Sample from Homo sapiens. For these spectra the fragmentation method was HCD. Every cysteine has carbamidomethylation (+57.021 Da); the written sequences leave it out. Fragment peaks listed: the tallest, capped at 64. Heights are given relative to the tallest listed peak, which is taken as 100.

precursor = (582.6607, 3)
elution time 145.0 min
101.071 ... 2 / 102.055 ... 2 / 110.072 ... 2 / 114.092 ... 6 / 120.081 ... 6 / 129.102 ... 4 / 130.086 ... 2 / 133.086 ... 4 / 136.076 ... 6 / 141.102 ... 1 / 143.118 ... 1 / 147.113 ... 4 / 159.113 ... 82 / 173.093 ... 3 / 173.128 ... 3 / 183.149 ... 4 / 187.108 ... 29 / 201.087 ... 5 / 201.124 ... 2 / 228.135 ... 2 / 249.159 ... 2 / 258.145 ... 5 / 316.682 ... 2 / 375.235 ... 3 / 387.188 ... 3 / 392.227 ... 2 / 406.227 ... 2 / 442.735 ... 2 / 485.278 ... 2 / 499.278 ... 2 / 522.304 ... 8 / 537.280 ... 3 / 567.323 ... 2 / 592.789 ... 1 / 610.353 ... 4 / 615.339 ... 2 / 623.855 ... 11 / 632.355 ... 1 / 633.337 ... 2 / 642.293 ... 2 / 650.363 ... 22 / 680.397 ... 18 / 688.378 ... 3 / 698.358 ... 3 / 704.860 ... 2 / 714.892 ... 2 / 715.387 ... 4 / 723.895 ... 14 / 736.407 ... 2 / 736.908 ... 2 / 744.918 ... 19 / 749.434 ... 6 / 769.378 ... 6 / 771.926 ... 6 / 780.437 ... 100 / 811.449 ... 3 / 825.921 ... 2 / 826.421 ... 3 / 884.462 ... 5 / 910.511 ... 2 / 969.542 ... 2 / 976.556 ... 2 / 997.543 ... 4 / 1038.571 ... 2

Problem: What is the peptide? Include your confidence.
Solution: SVAEINRNLVQFSRL 0.99

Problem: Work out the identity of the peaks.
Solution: 101.071: imm Q; 102.055: imm E; 114.092: y1-H2O; 120.081: imm F; 159.113: a2; 173.093: internal-AE-CO; 187.108: b2; 201.087: internal-AE; 228.135: internal-IN; 258.145: b3; 316.682: y5-H2O 2+; 375.235: y3; 387.188: b4; 442.735: b8 2+; 499.278: b9 2+; 522.304: y4; 615.339: y10-NH3 2+; 623.855: y10 2+; 632.355: y5-H2O; 633.337: y5-NH3; 650.363: y5; 680.397: y11 2+; 736.407: y12-NH3 2+; 736.908: y12-NH3 2+ 13C; 744.918: y12 2+; 749.434: y6; 771.926: y13-NH3 2+; 780.437: y13 2+; 884.462: b8; 969.542: a9; 976.556: y8; 997.543: b9

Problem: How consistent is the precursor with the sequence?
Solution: With a calculated m/z of 582.6601, the error comes to +1.1 ppm.

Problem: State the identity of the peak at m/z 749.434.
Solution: The signal at m/z 749.434 is annotated y6: the last 6 residues (VQFSRL), charge 1+.

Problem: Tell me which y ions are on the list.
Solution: y3, y4, y5, y6, y8, y10, y11, y12 and y13.

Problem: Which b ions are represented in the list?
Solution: b2, b3, b4, b8 and b9.